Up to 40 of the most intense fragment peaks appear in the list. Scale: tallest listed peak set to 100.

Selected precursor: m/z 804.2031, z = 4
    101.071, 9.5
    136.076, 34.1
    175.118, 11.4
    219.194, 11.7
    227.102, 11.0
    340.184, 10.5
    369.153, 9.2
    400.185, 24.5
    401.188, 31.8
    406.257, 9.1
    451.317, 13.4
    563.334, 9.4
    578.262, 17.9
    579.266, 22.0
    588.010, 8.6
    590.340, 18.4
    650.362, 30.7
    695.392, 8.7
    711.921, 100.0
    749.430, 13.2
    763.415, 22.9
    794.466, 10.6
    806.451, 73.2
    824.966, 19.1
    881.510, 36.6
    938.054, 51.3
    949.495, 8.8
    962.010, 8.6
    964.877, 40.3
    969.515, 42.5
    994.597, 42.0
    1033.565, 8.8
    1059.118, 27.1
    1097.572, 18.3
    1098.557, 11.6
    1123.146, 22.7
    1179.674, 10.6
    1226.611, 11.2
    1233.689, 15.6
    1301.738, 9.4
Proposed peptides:
1. [+304.2054]-TEIDVQK[+304.2054]PELLLEQYGVSQLFR, probability 99%
Formula: C132[13C]14H237N35[15N]2O43; Protein match: Uncharacterized protein (PHATR_46878, B5Y426); Protein positions: 211-232; Taxon: Phaeodactylum tricornutum; Neutral mass: 3212.783 Da
Peak labels: [(175.118, "y1"), (563.334, "y4"), (650.362, "y5"), (749.430, "y6"), (806.451, "y7"), (969.515, "y8"), (1097.572, "y9"), (1226.611, "y10"), (406.257, "b1"), (763.415, "b4"), (711.921, "b7^2+"), (824.966, "b9^2+"), (881.510, "b10^2+"), (938.054, "b11^2+"), (994.597, "b12^2+"), (1059.118, "b13^2+"), (1123.146, "b14^2+"), (227.102, "int(PE)"), (340.184, "int(PEL)"), (695.392, "int(PELLLE)"), (101.071, "Q immonium"), (136.076, "Y immonium")]

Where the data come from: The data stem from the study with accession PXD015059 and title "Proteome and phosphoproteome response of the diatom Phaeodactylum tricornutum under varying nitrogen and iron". The sample was taken from Phaeodactylum tricornutum. Sample conditions: material: cells. Protease: trypsin. Measured on LTQ Orbitrap Velos.